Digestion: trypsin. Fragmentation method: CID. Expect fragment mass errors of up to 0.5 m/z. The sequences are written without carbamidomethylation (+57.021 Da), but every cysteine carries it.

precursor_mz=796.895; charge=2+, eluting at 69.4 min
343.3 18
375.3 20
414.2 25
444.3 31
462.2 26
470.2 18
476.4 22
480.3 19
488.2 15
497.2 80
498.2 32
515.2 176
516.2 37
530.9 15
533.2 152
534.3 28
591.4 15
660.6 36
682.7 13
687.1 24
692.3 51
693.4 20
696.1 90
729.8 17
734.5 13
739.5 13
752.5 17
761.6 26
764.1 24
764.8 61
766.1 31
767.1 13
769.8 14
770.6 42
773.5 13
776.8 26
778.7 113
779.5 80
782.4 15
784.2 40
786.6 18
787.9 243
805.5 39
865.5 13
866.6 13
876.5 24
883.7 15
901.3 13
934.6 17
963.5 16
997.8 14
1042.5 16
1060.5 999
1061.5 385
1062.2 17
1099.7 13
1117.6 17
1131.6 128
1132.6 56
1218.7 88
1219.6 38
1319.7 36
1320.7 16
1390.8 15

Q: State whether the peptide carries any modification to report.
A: None to report.

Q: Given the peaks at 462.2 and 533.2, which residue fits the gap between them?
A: gap=71.0; residue=alanine (A); residue mass=71.0

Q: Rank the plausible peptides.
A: AMATSAPSALTDSELK 0.99

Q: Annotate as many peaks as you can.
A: 444.3 [b5-H2O] | 462.2 [b5] | 476.4 [y4] | 515.2 [b6-H2O] | 533.2 [b6] | 534.3 [b6 M+1] | 660.6 [y13++] | 692.3 [y6] | 693.4 [y6 M+1] | 696.1 [y14++] | 761.6 [y15++] | 787.9 [precursor-H2O++] | 805.5 [y7] | 876.5 [y8] | 1060.5 [y10] | 1061.5 [y10 M+1] | 1131.6 [y11] | 1132.6 [y11 M+1] | 1218.7 [y12] | 1219.6 [y12 M+1] | 1319.7 [y13] | 1320.7 [y13 M+1]

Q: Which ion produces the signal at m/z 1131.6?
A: Peak at m/z 1131.6, assigned y11: the last 11 residues (APSALTDSELK), charge 1+.